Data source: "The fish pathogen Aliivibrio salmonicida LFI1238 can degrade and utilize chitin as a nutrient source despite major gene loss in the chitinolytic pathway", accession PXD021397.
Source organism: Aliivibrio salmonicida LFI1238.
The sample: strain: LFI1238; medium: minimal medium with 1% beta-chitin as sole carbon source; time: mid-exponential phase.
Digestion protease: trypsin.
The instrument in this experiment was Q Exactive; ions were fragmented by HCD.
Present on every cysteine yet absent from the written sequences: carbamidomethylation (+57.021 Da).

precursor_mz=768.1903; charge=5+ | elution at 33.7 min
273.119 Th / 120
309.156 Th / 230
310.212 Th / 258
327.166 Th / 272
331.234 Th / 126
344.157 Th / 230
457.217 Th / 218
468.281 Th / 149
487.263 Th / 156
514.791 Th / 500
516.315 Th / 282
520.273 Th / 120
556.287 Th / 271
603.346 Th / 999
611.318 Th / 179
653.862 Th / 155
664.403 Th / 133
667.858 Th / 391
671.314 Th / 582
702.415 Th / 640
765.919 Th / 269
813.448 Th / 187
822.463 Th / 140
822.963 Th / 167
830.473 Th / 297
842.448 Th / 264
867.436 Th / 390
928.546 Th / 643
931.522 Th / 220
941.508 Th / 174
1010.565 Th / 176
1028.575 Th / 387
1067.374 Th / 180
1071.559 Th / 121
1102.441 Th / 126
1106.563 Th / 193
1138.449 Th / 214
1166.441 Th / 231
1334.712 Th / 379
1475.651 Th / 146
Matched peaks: 331.234 is y3, 516.315 is y5, 603.346 is y6, 702.415 is y7, 830.473 is y8, 931.522 is y9, 1028.575 is y10, 514.791 is y10++, 457.217 is b4, 556.287 is b5, 671.314 is b6, 867.436 is b8, 611.318 is b11++, 1334.712 is b12, 667.858 is b12++, 765.919 is b14++, 822.463 is b15++, 813.448 is y8-NH3, 1010.565 is y10-H2O, 1106.563 is b10-H2O, 273.119 is internal SGQ, 309.156 is internal PTQ-H2O, 310.212 is internal IPV, 327.166 is internal PTQ, 344.157 is internal SGQA, 468.281 is internal KEPI, 664.403 is internal PVKEPI, 822.963 is b15++ iso1
Candidates:
- TFAHVDPVKEPIPVIPTCHYM(ox)M(ox)GGVPTQVSGQAIK, probability 90%
Modifications: oxidation on M21 and oxidation on M22
Formula: C171H270N44O50S3
Matched intensity: 77%
Bonds covered: 15 of 34
Neutral mass: 3835.915 Da